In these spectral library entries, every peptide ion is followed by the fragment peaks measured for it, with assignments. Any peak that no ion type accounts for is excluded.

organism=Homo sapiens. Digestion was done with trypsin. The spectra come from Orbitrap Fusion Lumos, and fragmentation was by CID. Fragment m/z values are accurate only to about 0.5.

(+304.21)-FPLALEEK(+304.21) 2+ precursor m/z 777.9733
1103.56 (999) y7
452.17 (579) b1
580.27 (182) y2
424.24 (176) a1
893.39 (169) y5
662.28 (145) b3
709.25 (145) y3
451.28 (140) y1
822.34 (117) y4
733.29 (98) b4
975.42 (91) b6
846.41 (88) b5
769.04 (58) precursor-H2O++
663.42 (44) b3 M+1
634.33 (36) a3
562.29 (33) y2-H2O
581.25 (33) y2 M+1
453.29 (32) b1 M+1
691.24 (20) y3-H2O
976.51 (17) b6 M+1
549.21 (15) b2
Match confidence: almost certain